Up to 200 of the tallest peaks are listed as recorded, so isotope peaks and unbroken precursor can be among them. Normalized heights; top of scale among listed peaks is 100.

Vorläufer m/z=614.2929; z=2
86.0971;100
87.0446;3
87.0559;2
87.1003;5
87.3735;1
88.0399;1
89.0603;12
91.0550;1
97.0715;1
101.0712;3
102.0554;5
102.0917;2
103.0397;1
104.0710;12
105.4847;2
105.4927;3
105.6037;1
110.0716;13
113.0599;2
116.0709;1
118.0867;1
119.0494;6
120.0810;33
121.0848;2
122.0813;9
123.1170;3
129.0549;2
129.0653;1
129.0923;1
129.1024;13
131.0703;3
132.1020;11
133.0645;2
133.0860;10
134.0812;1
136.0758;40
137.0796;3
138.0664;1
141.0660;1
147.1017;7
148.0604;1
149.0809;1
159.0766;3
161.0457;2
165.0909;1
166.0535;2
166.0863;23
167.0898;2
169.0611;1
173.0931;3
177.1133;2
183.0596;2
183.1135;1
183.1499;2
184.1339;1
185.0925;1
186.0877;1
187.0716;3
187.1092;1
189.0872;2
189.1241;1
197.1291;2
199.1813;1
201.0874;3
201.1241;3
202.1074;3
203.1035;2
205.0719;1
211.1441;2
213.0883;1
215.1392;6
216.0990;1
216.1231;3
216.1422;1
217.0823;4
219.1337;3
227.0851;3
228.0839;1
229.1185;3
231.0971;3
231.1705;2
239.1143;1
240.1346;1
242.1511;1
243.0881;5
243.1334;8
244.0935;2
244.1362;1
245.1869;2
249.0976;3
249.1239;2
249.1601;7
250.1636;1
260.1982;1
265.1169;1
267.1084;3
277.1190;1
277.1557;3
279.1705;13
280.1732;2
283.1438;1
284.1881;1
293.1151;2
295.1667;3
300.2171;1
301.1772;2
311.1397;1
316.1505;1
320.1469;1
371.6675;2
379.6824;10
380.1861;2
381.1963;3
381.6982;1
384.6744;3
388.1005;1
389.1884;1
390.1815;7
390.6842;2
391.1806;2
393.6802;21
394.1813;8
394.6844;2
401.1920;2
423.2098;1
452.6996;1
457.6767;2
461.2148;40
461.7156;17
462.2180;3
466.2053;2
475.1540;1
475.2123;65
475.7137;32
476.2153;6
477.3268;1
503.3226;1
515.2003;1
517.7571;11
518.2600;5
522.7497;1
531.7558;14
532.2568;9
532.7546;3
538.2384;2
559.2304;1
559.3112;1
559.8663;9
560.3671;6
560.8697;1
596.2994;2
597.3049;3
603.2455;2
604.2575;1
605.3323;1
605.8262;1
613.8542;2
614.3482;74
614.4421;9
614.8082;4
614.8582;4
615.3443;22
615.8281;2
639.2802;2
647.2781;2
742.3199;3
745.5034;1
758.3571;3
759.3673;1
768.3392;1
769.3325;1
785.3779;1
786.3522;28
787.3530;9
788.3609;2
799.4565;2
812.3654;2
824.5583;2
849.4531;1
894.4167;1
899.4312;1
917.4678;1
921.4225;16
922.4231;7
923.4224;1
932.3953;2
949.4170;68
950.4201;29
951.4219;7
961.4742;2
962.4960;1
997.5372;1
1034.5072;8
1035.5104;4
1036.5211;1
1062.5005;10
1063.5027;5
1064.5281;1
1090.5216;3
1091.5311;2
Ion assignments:
166.0863	y1 +F
279.1705	y2 +I
961.4742	y7
1090.5216	y8 +E
267.1084	b2 +HE
423.2098	b3 +R
538.2384	b4 +D
639.2802	b5 +T
320.1469	b5^2
786.3522	b6 +F
393.6802	b6^2
949.4170	b7 +Y
475.2123	b7^2
1062.5005	b8 +I
531.7558	b8^2
249.0976	b2-H2O
311.1397	b5-H2O^2
768.3392	b6-H2O
769.3325	b6-NH3
384.6744	b6-H2O^2
932.3953	b7-NH3
466.2053	b7-H2O^2
522.7497	b8-H2O^2
239.1143	a2
758.3571	a6
921.4225	a7
1034.5072	a8
189.0872	int(DT-CO)
217.0823	int(DT)
249.1239	int(TF)
249.1601	int(YI-CO)
277.1557	int(YI)
86.0971	Imm-L/I
88.0399	Imm-D
102.0554	Imm-E
110.0716	Imm-H
120.0810	Imm-F
136.0758	Imm-Y
87.1003	Imm-L/I iso1
121.0848	Imm-F iso1
137.0796	Imm-Y iso1
167.0898	y1 iso1
250.1636	int(YI-CO) iso1
280.1732	y2 iso1
394.1813	b6^2 iso1
394.6844	b6^2 iso2
475.7137	b7^2 iso1
476.2153	b7^2 iso2
532.2568	b8^2 iso1
532.7546	b8^2 iso2
759.3673	a6 iso1
787.3530	b6 iso1
788.3609	b6 iso2
922.4231	a7 iso1
923.4224	a7 iso2
950.4201	b7 iso1
951.4219	b7 iso2
1035.5104	a8 iso1
1036.5211	a8 iso2
1063.5027	b8 iso1
1091.5311	y8 iso1
Putative peptide: HERDTFYIF, 0.99
PTMs: none
Formula: C58H78N14O16
Calculated mass: 1226.5720 Da
Error: -0.6 ppm
Share of listed intensity explained: 56%
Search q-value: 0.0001
Taxon: Homo sapiens
Observed mass: 1226.571 Da

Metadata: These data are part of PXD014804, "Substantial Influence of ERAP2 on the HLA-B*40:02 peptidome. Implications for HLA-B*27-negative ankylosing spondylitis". Source organism: Homo sapiens. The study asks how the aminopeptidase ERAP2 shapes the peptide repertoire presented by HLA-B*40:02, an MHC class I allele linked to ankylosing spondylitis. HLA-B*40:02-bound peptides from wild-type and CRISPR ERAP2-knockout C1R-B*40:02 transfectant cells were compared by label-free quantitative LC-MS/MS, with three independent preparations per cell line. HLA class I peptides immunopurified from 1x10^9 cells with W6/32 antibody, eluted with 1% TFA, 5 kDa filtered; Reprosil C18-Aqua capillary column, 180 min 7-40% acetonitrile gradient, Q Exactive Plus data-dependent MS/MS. The sample: strain: HMy2.C1R transfected with HLA-B*40:02; material: B lymphoblastoid cells; extract: HLA class I-bound peptides (W6/32 immunoaffinity, acid elution). No protease step here; the peptides were measured undigested. For these spectra the fragmentation method was HCD.